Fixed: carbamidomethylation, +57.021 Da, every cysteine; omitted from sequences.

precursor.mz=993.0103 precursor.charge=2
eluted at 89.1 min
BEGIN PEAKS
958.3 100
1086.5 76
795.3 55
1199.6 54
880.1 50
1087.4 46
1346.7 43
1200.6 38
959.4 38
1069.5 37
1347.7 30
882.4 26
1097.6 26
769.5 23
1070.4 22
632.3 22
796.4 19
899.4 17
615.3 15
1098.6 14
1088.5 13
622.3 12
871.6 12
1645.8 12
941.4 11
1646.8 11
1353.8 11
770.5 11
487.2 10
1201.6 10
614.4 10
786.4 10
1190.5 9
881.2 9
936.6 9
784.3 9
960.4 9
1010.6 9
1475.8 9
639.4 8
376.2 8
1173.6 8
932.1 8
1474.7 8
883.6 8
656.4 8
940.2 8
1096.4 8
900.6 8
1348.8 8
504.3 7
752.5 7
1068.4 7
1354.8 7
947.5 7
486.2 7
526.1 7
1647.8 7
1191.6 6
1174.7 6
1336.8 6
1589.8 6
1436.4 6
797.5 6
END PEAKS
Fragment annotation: 376.2 [y3], 504.3 [y4], 632.3 [y5], 795.3 [y6], 958.3 [y7], 1086.5 [y8], 1199.6 [y9], 1346.7 [y10], 1474.7 [y11], 1645.8 [y13], 880.1 [y14²⁺], 936.6 [y15²⁺], 639.4 [b6], 786.4 [b7], 899.4 [b8], 1190.5 [b10], 1353.8 [b11], 486.2 [y4-H2O], 487.2 [y4-NH3], 614.4 [y5-H2O], 615.3 [y5-NH3], 940.2 [y7-H2O], 941.4 [y7-NH3], 1068.4 [y8-H2O], 1069.5 [y8-NH3], 622.3 [b6-NH3], 769.5 [b7-NH3], 882.4 [b8-NH3], 1010.6 [b9-NH3], 1173.6 [b10-NH3], 1336.8 [b11-NH3], 770.5 [b7-NH3 13C], 796.4 [y6 13C], 883.6 [b8-NH3 13C], 900.6 [b8 13C], 959.4 [y7 13C], 1070.4 [y8-NH3 13C], 1087.4 [y8 13C], 1174.7 [b10-NH3 13C], 1191.6 [b10 13C], 1200.6 [y9 13C], 1347.7 [y10 13C], 1354.8 [b11 13C], 1475.8 [y11 13C], 1646.8 [y13 13C]
Call: ILLGNQFIQYYQQNDK
Conf.: high
Next best: none found
Mass error: +0.3 ppm
Cleavages seen: 12 of 15

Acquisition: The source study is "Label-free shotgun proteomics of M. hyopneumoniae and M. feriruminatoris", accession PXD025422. The study's record names Mesomycoplasma hyopneumoniae 232 and Mycoplasma feriruminatoris. Enzyme: trypsin. Mass spectrometer: LTQ Orbitrap Velos. Fragmentation method: CID. Fragment tolerance: 0.5 m/z.